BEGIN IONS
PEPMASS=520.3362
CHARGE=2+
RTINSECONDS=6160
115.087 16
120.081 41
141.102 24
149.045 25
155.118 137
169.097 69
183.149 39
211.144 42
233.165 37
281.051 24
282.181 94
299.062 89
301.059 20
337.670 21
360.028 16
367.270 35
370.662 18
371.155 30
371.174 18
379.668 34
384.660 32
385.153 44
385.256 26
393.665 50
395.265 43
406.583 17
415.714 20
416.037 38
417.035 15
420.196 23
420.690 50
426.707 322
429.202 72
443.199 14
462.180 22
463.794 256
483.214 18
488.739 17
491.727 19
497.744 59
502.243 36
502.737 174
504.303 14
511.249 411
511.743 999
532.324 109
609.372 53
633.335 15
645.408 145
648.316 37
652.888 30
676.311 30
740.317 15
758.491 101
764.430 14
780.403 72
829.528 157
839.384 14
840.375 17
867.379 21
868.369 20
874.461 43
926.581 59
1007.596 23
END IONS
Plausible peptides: {"IPAILFLPR": "99%"}
Modified residues: none
Elemental formula: C52H86N12O10
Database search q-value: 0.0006
Protein match: C-C motif chemokine 21 (CCL21, O00585)
Residues: 59-67
Species: Homo sapiens
Measured neutral mass: 1038.658 Da
Termini: one end was not made by the enzyme
Order not shown by the fragments: L7-R9
Ions assigned: 385.256 is y3, 532.324 is y4, 645.408 is y5, 758.491 is y6, 829.528 is y7, 926.581 is y8, 463.794 is y8^2, 211.144 is b2, 282.181 is b3, 395.265 is b4, 183.149 is a2, 367.270 is a4, 120.081 is immonium F

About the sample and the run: Sample origin: Homo sapiens. The study characterizes the extracellular matrix of primary liver cancers (hepatocellular carcinoma and cholangiocarcinoma) by decellularizing tumor and adjacent liver tissue and profiling the matrix proteome, alongside mechanical testing. Tumor and adjacent non-tumor matrix scaffolds from patients were analyzed by label-free proteomics, some with repeat injections. Digestion protease: trypsin. Spectra were acquired by HCD fragmentation; the instrument was Orbitrap Fusion Lumos.